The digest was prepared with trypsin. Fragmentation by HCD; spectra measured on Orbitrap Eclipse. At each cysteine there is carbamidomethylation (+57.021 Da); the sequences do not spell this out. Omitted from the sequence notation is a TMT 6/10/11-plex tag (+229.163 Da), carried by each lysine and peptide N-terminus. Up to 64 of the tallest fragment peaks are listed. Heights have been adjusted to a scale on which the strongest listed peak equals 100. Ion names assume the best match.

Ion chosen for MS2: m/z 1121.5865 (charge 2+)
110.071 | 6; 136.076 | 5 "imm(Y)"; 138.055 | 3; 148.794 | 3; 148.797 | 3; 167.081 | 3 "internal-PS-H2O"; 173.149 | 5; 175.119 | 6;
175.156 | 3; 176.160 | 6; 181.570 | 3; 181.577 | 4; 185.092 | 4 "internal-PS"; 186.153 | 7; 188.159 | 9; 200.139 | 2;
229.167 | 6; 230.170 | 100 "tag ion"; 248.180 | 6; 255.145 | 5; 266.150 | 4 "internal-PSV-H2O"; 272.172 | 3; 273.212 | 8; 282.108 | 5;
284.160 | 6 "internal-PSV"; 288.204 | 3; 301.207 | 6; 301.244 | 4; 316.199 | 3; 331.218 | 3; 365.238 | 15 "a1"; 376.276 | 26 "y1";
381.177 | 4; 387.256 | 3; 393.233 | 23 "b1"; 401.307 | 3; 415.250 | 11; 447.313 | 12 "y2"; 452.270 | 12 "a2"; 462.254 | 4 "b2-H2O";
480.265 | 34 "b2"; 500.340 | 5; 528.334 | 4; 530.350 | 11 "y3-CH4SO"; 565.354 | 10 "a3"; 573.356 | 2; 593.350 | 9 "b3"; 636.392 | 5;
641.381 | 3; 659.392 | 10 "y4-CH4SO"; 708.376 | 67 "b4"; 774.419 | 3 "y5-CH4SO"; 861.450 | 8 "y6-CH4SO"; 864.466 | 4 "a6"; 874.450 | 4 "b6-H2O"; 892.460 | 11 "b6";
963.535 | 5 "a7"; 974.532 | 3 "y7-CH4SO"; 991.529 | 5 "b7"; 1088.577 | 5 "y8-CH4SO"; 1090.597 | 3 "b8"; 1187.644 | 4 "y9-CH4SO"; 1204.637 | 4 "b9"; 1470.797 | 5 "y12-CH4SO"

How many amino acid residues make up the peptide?
16 residues in total.

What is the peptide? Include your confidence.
{"YSIDPSVVNISDEM[Oxidation]AK": 0.99}